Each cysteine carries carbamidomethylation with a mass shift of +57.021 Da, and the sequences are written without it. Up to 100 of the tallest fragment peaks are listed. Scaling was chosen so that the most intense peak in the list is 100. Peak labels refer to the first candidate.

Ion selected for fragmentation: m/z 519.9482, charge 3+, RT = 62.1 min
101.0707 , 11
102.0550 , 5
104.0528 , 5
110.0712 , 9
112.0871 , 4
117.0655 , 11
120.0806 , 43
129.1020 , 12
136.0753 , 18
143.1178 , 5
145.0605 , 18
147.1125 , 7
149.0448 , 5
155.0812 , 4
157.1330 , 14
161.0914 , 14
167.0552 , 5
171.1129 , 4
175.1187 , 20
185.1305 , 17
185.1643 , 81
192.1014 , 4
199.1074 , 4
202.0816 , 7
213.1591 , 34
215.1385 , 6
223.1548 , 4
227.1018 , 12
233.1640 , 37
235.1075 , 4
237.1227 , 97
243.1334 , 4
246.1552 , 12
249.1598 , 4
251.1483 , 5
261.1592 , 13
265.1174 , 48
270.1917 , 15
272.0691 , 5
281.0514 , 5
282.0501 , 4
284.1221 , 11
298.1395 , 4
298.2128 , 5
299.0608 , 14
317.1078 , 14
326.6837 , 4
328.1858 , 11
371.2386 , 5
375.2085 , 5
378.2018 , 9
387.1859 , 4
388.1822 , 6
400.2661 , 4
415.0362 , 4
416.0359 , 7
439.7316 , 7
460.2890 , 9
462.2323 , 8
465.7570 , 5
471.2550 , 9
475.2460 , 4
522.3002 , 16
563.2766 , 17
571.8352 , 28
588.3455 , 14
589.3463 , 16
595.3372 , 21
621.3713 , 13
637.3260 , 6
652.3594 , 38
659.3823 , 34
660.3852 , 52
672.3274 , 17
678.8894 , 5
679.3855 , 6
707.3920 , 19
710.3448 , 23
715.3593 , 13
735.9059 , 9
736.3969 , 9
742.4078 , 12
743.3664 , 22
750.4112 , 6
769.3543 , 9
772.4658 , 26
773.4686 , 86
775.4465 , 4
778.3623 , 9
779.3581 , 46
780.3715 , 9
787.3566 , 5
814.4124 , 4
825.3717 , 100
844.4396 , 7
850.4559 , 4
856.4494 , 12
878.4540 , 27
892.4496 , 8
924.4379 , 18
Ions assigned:
175.12 → y1
465.76 → y8^2+
522.30 → y9^2+
571.84 → y10^2+
621.37 → y11^2+
678.89 → y12^2+
707.39 → y13^2+
735.91 → y14^2+
145.06 → b2
202.08 → b3
317.11 → b4
814.41 → y7-NH3
117.07 → a2
112.09 → immonium R-NH3
679.39 → y12^2+ isotope
Shortlist:
#1 SGGDVVLVTANDVRR | 0.90
Chemical formula: C64H112N22O23 | Theoretical neutral mass: 1556.8271 Da | Precursor error: -2.8 ppm | Share of listed intensity explained: 12% | Bonds covered: 8 of 14 | Precursor neutral mass: 1556.823 Da
Likely co-fragmented peptide: TYLAQTLAR (2+, m/z 518.79): y2 246.16, b2 265.12, b3 378.20, y4 460.29, y5 588.35, y6 659.38, y7 772.47

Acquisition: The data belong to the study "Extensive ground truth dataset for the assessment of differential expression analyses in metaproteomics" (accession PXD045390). Proteins were subjected to digestion with trypsin. Instrument = Orbitrap Exploris 480; fragmentation = HCD.